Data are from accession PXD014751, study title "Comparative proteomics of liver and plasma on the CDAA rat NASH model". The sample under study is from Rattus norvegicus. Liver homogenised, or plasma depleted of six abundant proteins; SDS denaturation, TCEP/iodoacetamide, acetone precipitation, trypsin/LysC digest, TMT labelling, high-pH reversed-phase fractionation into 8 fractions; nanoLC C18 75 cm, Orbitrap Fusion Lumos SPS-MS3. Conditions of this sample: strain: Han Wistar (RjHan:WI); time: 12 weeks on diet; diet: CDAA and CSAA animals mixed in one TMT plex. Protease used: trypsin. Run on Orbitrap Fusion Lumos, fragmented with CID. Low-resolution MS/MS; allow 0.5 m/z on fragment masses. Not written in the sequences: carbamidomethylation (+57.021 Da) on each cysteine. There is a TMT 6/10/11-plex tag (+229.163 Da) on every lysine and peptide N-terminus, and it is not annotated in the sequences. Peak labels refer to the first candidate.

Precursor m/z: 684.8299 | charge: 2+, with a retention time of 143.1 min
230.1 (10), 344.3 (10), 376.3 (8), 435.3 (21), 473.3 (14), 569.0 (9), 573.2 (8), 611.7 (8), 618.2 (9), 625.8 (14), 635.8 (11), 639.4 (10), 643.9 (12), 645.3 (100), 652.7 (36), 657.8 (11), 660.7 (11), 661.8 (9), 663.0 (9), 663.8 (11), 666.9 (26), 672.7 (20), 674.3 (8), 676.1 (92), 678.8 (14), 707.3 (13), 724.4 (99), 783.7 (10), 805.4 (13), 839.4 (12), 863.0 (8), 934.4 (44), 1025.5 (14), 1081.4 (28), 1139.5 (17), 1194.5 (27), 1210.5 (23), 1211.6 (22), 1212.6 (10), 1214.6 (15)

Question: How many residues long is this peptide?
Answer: 8 residues.

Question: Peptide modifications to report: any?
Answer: None.

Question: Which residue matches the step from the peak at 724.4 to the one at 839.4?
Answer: The residue matching the gap of 115.0 is aspartate (D), residue mass 115.0.

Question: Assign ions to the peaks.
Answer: y3 435.3; y5 724.4; y6 839.4; y7 1025.5; b1 344.3; b3 645.3; b4 805.4; b5 934.4; b6 1081.4; b7 1194.5; y5-NH3 707.3; precursor-H2O^2 676.1

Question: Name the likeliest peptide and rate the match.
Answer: NWDCEFIR, 0.99